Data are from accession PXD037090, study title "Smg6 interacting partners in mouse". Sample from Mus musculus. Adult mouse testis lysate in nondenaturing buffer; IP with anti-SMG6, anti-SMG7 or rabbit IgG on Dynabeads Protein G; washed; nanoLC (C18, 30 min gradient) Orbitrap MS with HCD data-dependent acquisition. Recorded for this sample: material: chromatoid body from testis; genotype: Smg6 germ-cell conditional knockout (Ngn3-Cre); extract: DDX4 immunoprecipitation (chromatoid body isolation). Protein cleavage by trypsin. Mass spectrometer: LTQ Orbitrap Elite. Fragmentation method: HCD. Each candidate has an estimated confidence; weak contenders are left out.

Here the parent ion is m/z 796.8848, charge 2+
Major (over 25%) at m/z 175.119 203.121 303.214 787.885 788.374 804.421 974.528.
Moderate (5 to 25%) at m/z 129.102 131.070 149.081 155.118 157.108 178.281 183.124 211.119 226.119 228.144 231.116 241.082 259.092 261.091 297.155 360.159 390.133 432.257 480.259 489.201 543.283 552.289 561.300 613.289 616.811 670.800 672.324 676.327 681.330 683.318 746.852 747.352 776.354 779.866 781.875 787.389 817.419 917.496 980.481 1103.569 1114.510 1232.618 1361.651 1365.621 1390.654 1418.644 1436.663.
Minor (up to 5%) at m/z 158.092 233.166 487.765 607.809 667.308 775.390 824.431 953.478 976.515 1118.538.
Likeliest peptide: VMEEEGLKDEEKR isolated at M+1
ID confidence: probable, 90%
Mods: none | Formula: C65H110N18O26S | Calculated monoisotopic mass: 1590.7559 Da | Bond coverage: 11 of 12
Identified fragments: 157.108 [y1-18], 158.092 [y1-17], 175.119 [y1], 203.121 [a2], 231.116 [b2], 241.082 [internal-EE-18], 259.092 [internal-EE], 261.091 [internal-ME], 303.214 [y2], 360.159 [b3], 390.133 [internal-MEE], 432.257 [y3], 487.765 [y8(2+)], 489.201 [b4], 543.283 [y4-18], 552.289 [y9(2+)], 561.300 [y4], 607.809 [y10-18(2+)], 616.811 [y10(2+)], 672.324 [y11-18(2+)], 676.327 [y5], 681.330 [y11(2+)], 746.852 [y12(2+)], 747.352 [y12(2+) 13C], 804.421 [y6], 974.528 [y8], 1103.569 [y9], 1232.618 [y10], 1361.651 [y11]